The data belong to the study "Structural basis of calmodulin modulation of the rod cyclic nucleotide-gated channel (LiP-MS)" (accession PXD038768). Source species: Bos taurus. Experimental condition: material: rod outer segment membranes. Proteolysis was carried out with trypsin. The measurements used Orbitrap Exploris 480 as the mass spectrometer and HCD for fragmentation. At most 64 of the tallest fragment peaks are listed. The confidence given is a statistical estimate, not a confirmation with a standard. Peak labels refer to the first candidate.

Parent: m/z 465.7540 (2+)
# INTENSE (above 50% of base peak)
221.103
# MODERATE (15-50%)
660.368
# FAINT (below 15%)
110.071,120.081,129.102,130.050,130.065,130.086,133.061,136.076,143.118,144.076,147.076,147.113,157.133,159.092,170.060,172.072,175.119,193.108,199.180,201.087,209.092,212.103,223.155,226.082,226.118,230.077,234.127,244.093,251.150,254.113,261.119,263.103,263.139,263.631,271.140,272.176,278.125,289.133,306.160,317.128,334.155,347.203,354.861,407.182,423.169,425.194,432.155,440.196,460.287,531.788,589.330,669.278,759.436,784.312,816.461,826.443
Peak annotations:
ion	m/z
a2	144.08
b2	172.07
y1	175.12
b3-NH3	254.11
b3	271.14
y3	347.20
y4	460.29
y5	589.33
y6	660.37
y7	759.44
y8	816.46
Rank 1: NGVAELATR 0.99
Theoretical neutral mass: 929.4930 Da | Precursor error: +0.4 ppm | Intensity explained: 17% | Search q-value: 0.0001 | Protein: Rod cGMP-specific 3',5'-cyclic phosphodiesterase subunit beta (PDE6B, P23439) | Residues: 101-109 | Organism: Bos taurus